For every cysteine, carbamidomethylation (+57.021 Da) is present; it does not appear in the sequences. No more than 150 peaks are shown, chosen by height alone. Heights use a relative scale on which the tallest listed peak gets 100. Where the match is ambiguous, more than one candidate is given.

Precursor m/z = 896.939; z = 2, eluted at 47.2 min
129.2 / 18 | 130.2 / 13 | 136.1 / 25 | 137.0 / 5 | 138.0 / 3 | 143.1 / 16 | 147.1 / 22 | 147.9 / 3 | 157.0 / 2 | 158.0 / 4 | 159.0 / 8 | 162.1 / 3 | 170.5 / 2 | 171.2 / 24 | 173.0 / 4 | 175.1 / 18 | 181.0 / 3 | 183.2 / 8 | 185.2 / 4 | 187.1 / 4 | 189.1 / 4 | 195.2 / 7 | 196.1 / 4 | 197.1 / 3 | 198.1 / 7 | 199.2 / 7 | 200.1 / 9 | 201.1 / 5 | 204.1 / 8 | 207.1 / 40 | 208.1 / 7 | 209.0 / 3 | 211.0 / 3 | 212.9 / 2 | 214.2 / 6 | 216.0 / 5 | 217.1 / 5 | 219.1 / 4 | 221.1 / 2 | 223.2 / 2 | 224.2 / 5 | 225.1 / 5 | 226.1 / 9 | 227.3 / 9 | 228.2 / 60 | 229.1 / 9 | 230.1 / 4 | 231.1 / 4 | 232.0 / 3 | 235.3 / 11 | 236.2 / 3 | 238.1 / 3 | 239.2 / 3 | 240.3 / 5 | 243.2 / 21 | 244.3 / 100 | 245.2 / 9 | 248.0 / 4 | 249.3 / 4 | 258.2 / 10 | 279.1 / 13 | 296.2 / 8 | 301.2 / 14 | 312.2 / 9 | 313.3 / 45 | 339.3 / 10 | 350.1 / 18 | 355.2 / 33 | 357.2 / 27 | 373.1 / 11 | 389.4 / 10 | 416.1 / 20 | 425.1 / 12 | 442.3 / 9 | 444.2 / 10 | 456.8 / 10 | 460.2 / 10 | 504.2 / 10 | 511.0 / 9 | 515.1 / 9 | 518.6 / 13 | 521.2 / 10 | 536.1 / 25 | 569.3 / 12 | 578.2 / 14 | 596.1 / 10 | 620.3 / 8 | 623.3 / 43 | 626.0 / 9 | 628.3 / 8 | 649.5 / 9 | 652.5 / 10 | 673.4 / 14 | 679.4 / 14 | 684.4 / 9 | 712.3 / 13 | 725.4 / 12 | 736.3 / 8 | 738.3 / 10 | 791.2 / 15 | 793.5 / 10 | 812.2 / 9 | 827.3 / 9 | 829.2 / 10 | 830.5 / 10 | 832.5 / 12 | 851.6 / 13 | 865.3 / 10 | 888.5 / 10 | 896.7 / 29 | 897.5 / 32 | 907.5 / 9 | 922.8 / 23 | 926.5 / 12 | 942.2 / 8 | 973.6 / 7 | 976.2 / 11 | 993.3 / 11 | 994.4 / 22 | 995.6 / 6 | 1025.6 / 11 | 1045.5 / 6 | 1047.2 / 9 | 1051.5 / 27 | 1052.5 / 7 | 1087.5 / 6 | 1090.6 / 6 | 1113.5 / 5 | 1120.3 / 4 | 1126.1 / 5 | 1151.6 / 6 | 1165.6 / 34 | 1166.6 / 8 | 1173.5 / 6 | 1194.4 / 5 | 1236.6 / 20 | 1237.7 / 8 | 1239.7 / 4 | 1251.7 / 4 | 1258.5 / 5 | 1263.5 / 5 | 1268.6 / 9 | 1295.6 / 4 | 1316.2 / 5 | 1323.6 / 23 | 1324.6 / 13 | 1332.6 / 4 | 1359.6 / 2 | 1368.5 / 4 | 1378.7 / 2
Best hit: IGGLESANGSGNISYEPK
ID confidence: near certain, 98%
Other possibilities: nothing close
Molecular formula: C76H121N21O29
Monoisotopic mass: 1791.8639 Da
Bond coverage: 14 of 17
Neutral mass: 1791.863 Da
Residues whose order the peaks leave open: I1-G2, L4-E5, G11-N12
Fragment assignments: y1 147.1, y2 244.3, y3 373.1, y4 536.1, y5 623.3, y6 736.3, y8 907.5, y9 994.4, y10 1051.5, y11 1165.6, y12 1236.6, y13 1323.6, b2 171.2, b3 228.2, b7 628.3, y3-H2O 355.2, b8-NH3 725.4, b11-NH3 926.5, b14-H2O 1239.7, a2 143.1, a3 200.1, a4 313.3, a5 442.3, immonium Y 136.1, y9 isotope 995.6, y10 isotope 1052.5, y11 isotope 1166.6, y12 isotope 1237.7, y13 isotope 1324.6

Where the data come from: Origin (species): Mycolicibacterium smegmatis. Sample conditions: material: whole cells; medium: Middlebrook 7H9; time: mid-exponential phase (OD600 0.8); genotype: wild type. Digestion enzyme: trypsin. Recorded on Orbitrap Fusion. The fragment scans are low resolution (about ±0.5 m/z).